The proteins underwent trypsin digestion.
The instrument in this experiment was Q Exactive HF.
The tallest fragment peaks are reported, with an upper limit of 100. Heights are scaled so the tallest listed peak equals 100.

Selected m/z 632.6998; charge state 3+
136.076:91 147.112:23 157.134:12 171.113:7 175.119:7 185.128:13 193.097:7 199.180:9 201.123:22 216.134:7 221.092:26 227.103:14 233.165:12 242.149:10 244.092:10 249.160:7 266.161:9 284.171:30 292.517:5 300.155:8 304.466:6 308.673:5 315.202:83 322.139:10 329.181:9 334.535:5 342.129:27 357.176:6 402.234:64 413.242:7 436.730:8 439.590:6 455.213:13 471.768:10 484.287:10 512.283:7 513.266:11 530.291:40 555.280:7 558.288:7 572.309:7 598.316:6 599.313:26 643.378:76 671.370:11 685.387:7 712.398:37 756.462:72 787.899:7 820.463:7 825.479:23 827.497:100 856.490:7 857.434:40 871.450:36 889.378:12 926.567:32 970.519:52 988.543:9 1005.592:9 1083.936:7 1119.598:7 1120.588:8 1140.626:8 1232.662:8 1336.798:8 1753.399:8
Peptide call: SKNELIADVVALLQSPAK - very strong
Modifications: none
Formula: C84H146N22O27
Matched intensity: 57%
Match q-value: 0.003
Fragment annotation: y1+ 147.112 | internal IA-CO 157.134 | internal VA 171.113 | internal IA 185.128 | y2-NH3+ 201.123 | b2+ 216.134 | internal LQ 242.149 | internal NE 244.092 | internal IAD 300.155 | y3+ 315.202 | internal LQS 329.181 | internal NEL 357.176 | y4+ 402.234 | internal LIAD 413.242 | y5-H2O+ 512.283 | y5-NH3+ 513.266 | y5+ 530.291 | b5-NH3+ 555.280 | b5+ 572.309 | y6+ 643.378 | b6+ 685.387 | y7+ 756.462 | y8+ 827.497 | b8+ 871.450 | y9+ 926.567 | b9+ 970.519 | b11+ 1140.626